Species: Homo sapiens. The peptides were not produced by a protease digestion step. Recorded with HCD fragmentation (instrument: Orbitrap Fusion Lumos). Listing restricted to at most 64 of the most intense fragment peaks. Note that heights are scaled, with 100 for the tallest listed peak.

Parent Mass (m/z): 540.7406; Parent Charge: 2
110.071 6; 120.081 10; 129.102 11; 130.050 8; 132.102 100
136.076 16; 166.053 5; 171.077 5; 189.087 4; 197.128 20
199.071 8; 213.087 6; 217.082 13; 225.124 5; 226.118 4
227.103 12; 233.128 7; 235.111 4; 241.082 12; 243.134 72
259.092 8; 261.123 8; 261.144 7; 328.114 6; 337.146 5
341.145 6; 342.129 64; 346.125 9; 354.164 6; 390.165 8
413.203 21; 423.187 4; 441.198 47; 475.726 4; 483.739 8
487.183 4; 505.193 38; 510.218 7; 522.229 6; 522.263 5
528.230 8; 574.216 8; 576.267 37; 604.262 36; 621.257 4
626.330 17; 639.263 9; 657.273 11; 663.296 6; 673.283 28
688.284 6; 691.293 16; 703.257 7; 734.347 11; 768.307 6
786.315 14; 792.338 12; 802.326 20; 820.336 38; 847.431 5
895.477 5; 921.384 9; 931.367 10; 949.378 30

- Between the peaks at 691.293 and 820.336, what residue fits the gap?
  For a gap of 129.043, the match is glutamate (E), with residue mass 129.043.

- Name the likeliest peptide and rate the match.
  YPEDVSEEL
Est. probability: 0.95

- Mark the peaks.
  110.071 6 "unassigned"; 120.081 10 "unassigned"; 129.102 11 "unassigned"; 130.050 8 "unassigned"; 132.102 100 "y1"
136.076 16 "Imm-Y"; 166.053 5 "unassigned"; 171.077 5 "unassigned"; 189.087 4 "int(SE-CO)"; 197.128 20 "unassigned"
199.071 8 "int(SE-H2O)"; 213.087 6 "unassigned"; 217.082 13 "int(SE)"; 225.124 5 "unassigned"; 226.118 4 "unassigned"
227.103 12 "int(PE)"; 233.128 7 "a2"; 235.111 4 "unassigned"; 241.082 12 "int(EE-H2O)"; 243.134 72 "y2-H2O"
259.092 8 "int(EE)"; 261.123 8 "b2"; 261.144 7 "y2"; 328.114 6 "int(SEE-H2O)"; 337.146 5 "unassigned"
341.145 6 "unassigned"; 342.129 64 "int(PED)"; 346.125 9 "int(SEE)"; 354.164 6 "unassigned"; 390.165 8 "b3"
413.203 21 "unassigned"; 423.187 4 "unassigned"; 441.198 47 "int(PEDV)"; 475.726 4 "unassigned"; 483.739 8 "unassigned"
487.183 4 "b4-H2O"; 505.193 38 "b4"; 510.218 7 "unassigned"; 522.229 6 "unassigned"; 522.263 5 "unassigned"
528.230 8 "int(PEDVS)"; 574.216 8 "unassigned"; 576.267 37 "a5"; 604.262 36 "b5"; 621.257 4 "unassigned"
626.330 17 "unassigned"; 639.263 9 "unassigned"; 657.273 11 "int(PEDVSE)"; 663.296 6 "a6"; 673.283 28 "b6-H2O"
688.284 6 "unassigned"; 691.293 16 "b6"; 703.257 7 "unassigned"; 734.347 11 "unassigned"; 768.307 6 "unassigned"
786.315 14 "unassigned"; 792.338 12 "a7"; 802.326 20 "b7-H2O"; 820.336 38 "b7"; 847.431 5 "unassigned"
895.477 5 "unassigned"; 921.384 9 "a8"; 931.367 10 "b8-H2O"; 949.378 30 "b8"